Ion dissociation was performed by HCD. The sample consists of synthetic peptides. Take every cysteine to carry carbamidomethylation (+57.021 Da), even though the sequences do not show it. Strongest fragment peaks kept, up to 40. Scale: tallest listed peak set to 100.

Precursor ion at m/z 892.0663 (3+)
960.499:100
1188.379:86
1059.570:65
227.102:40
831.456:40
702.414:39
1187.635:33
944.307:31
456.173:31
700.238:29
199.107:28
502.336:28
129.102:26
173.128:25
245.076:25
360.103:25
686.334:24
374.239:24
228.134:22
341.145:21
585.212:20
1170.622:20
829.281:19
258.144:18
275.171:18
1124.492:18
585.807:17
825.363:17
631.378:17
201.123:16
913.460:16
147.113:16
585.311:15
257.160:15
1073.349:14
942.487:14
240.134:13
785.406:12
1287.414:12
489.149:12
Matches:
1. LSPENDEDEDEDVQVEEAEKVQK [very strong]
Calculated monoisotopic mass: 2673.1777 Da
Matched intensity: 77%
Bonds covered: 12 of 22
Measured neutral mass: 2673.177 Da
Order not fixed by the main ion series: L1-S2, P3-E4, N5-V13
Fragment ions:
960.499:100 [y8]
1188.379:86 [unknown]
1059.570:65 [y9]
227.102:40 [PE internal]
831.456:40 [y7]
702.414:39 [y6]
1187.635:33 [y10]
944.307:31 [unknown]
456.173:31 [PEND internal]
700.238:29 [PENDED internal]
199.107:28 [PE-28 internal]
502.336:28 [y4]
129.102:26 [y1-18]
173.128:25 [a2]
245.076:25 [DE internal]
360.103:25 [DED internal]
686.334:24 [unknown]
374.239:24 [y3]
228.134:22 [VQ internal]
341.145:21 [PEN internal]
585.212:20 [PENDE internal]
1170.622:20 [unknown]
829.281:19 [unknown]
258.144:18 [y2-17]
275.171:18 [y2]
1124.492:18 [y19^2]
585.807:17 [y10-17^2]
825.363:17 [y21^3]
631.378:17 [y5]
201.123:16 [b2]
913.460:16 [unknown]
147.113:16 [y1]
585.311:15 [y10-18^2]
257.160:15 [y2-18]
1073.349:14 [unknown]
942.487:14 [y8-18]
240.134:13 [unknown]
785.406:12 [unknown]
1287.414:12 [unknown]
489.149:12 [DEDE internal]